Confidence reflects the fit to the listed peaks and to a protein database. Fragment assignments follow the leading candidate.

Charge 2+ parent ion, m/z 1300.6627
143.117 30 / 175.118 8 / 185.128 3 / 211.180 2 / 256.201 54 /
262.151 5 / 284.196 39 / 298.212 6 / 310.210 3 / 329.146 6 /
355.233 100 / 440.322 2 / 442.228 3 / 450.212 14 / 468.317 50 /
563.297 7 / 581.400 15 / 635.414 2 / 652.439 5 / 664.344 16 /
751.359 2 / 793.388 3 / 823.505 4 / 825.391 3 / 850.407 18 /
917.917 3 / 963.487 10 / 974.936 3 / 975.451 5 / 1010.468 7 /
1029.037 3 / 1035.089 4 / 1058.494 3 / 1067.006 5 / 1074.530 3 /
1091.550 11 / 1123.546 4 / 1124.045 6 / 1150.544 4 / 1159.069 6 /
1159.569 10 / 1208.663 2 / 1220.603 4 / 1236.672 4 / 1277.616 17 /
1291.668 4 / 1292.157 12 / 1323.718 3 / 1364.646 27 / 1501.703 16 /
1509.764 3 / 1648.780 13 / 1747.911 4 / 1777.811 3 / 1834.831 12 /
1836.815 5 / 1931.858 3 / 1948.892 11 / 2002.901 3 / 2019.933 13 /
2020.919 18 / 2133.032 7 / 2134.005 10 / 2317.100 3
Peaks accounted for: 175.12 y1 +R; 262.15 y2 +S; 450.21 y4 +GM; 563.30 y5 +L; 664.34 y6 +T; 793.39 y7 +E; 850.41 y8 +G; 963.49 y9 +L; 1091.55 y10 +Q; 1220.60 y11 +E; 1277.62 y12 +G; 1364.65 y13 +S; 1501.70 y14 +H; 751.36 y14^2+; 1648.78 y15 +F; 1777.81 y16 +E; 1834.83 y17 +G; 917.92 y17^2+; 1948.89 y18 +N; 974.94 y18^2+; 2019.93 y19 +A; 1010.47 y19^2+; 2133.03 y20 +L; 1067.01 y20^2+; 1123.55 y21^2+ +L; 2317.10 y22 +A; 1159.07 y22^2+; 284.20 b2 +[Carbamidomethyl]-LI; 355.23 b3 +A; 468.32 b4 +L; 581.40 b5 +L; 652.44 b6 +A; 823.51 b8 +NG; 1236.67 b11 +EFH; 1323.72 b12 +S; 1509.76 b14 +GE; 1074.53 y10-NH3; 1931.86 y18-NH3; 2002.90 y19-NH3; 1058.49 y20-NH3^2+; 1150.54 y22-NH3^2+; 143.12 a1; 256.20 a2; 440.32 a4; 1291.67 precursor-H2O^2+; 1292.16 precursor-NH3^2+; 185.13 IA internal; 298.21 IAL internal; 1124.05 y21^2+ M+1; 1159.57 y22^2+ M+1; 2020.92 y19 M+1
Possible peptides: {"[Carbamidomethyl]-LIALLANGEFHSGEQLGETLGMSR": "75%"}
Measured neutral mass: 2599.311 Da

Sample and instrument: Derived from Homo sapiens. Conditions of this sample: strain: Flp-In 293 T-REx; material: cells; genotype: BirA*-GR3KR SUMOylation-deficient glucocorticoid receptor (K277,293,703R), tetracycline-inducible; treatment: dexamethasone; time: 6 h; extract: Strep-Tactin biotin pull-down. The enzyme used for digestion was trypsin. Note that the data were acquired on LTQ Orbitrap Elite with HCD fragmentation.